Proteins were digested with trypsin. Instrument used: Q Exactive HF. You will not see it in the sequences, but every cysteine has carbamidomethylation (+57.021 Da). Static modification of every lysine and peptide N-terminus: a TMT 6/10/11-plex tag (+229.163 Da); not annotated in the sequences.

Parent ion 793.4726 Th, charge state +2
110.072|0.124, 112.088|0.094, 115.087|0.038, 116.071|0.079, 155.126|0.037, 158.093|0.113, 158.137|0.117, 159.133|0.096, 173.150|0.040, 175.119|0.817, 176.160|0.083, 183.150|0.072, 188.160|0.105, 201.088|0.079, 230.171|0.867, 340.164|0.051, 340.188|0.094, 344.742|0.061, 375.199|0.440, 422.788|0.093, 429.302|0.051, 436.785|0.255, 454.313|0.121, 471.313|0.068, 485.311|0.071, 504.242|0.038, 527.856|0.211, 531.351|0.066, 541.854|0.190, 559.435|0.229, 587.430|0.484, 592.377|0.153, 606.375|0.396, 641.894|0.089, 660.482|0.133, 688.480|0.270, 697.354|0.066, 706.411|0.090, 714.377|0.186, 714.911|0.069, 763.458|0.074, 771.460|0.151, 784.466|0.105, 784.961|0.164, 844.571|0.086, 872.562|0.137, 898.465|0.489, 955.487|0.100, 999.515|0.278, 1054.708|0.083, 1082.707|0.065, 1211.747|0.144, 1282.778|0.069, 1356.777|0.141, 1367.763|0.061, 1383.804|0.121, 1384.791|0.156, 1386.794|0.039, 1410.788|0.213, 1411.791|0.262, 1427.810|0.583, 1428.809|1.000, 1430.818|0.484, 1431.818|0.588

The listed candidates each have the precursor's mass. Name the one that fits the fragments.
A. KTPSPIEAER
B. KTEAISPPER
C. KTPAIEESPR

Best fit: A
Number of matched b and y ions: 17 for A, 8 for B and 6 for C.

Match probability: 0.99
Fragment ions:
| m/z | ion |
|---|---|
| 112.088 | immonium R-NH3 |
| 158.093 | y1-NH3 |
| 175.119 | y1 |
| 201.088 | internal EA |
| 230.171 | intact tag |
| 340.188 | internal PIE |
| 375.199 | y3 |
| 485.311 | b5²⁺ |
| 504.242 | y4 |
| 541.854 | b6²⁺ |
| 559.435 | a1 |
| 587.430 | b1 |
| 606.375 | b7²⁺ |
| 641.894 | b8²⁺ |
| 660.482 | a2 |
| 688.480 | b2 |
| 697.354 | y6-NH3 |
| 706.411 | b9²⁺ |
| 714.377 | y6 |
| 784.466 | p-H2O²⁺ |
| 784.961 | p-NH3²⁺ |
| 844.571 | a4 |
| 872.562 | b4 |
| 898.465 | y8 |
| 999.515 | y9 |
| 1054.708 | a6 |
| 1082.707 | b6 |
| 1211.747 | b7 |
| 1282.778 | b8 |